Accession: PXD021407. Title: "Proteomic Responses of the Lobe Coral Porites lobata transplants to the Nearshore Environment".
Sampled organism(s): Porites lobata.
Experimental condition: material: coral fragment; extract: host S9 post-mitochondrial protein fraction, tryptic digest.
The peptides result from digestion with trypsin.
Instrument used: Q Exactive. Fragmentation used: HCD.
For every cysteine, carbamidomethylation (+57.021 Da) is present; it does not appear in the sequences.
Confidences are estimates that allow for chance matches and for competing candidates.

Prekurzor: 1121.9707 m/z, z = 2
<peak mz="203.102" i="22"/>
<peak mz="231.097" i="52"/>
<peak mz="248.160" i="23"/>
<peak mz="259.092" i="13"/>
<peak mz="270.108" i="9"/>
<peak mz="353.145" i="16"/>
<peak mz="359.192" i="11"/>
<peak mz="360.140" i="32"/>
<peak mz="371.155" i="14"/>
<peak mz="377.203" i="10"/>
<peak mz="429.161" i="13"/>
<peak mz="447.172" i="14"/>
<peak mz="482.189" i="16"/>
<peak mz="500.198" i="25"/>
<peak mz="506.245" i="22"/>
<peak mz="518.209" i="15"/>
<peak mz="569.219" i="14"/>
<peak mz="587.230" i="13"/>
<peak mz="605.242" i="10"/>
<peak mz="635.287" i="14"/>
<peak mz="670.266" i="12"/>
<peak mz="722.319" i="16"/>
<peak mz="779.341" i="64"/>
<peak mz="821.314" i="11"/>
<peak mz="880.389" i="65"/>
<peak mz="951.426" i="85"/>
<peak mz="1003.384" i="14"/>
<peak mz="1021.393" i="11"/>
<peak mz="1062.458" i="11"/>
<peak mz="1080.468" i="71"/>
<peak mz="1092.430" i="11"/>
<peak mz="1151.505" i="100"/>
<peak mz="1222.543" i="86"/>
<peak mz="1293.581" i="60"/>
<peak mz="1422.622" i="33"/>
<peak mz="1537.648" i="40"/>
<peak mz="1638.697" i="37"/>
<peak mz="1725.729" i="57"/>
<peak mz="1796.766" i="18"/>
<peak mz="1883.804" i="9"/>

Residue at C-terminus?
K (lysine).

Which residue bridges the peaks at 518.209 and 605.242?
gap=87.033; residue=serine (S); residue mass=87.032

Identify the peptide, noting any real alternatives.
TEESASTDEAAAEATGSEEETK
Posterior probability: 99%
Could also be: n/a

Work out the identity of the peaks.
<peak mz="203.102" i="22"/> [a2]
<peak mz="231.097" i="52"/> [b2]
<peak mz="248.160" i="23"/> [y2]
<peak mz="259.092" i="13"/> [EE internal]
<peak mz="270.108" i="9"/> [n/a]
<peak mz="353.145" i="16"/> [n/a]
<peak mz="359.192" i="11"/> [y3-H2O]
<peak mz="360.140" i="32"/> [b3]
<peak mz="371.155" i="14"/> [n/a]
<peak mz="377.203" i="10"/> [y3]
<peak mz="429.161" i="13"/> [b4-H2O]
<peak mz="447.172" i="14"/> [b4]
<peak mz="482.189" i="16"/> [n/a]
<peak mz="500.198" i="25"/> [b5-H2O]
<peak mz="506.245" i="22"/> [y4]
<peak mz="518.209" i="15"/> [b5]
<peak mz="569.219" i="14"/> [n/a]
<peak mz="587.230" i="13"/> [b6-H2O]
<peak mz="605.242" i="10"/> [b6]
<peak mz="635.287" i="14"/> [y5]
<peak mz="670.266" i="12"/> [n/a]
<peak mz="722.319" i="16"/> [y6]
<peak mz="779.341" i="64"/> [y7]
<peak mz="821.314" i="11"/> [b8]
<peak mz="880.389" i="65"/> [y8]
<peak mz="951.426" i="85"/> [y9]
<peak mz="1003.384" i="14"/> [b10-H2O]
<peak mz="1021.393" i="11"/> [b10]
<peak mz="1062.458" i="11"/> [y10-H2O]
<peak mz="1080.468" i="71"/> [y10]
<peak mz="1092.430" i="11"/> [b11]
<peak mz="1151.505" i="100"/> [y11]
<peak mz="1222.543" i="86"/> [y12]
<peak mz="1293.581" i="60"/> [y13]
<peak mz="1422.622" i="33"/> [y14]
<peak mz="1537.648" i="40"/> [y15]
<peak mz="1638.697" i="37"/> [y16]
<peak mz="1725.729" i="57"/> [y17]
<peak mz="1796.766" i="18"/> [y18]
<peak mz="1883.804" i="9"/> [y19]

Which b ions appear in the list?
b2, b3, b4, b5, b6, b8, b10 and b11.

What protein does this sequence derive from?
Histidine kinase/HSP90-like ATPase domain-containing protein (PLOB_00026159, A0ABN8NRC1), residues 864 to 885.

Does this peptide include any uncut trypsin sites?
None present.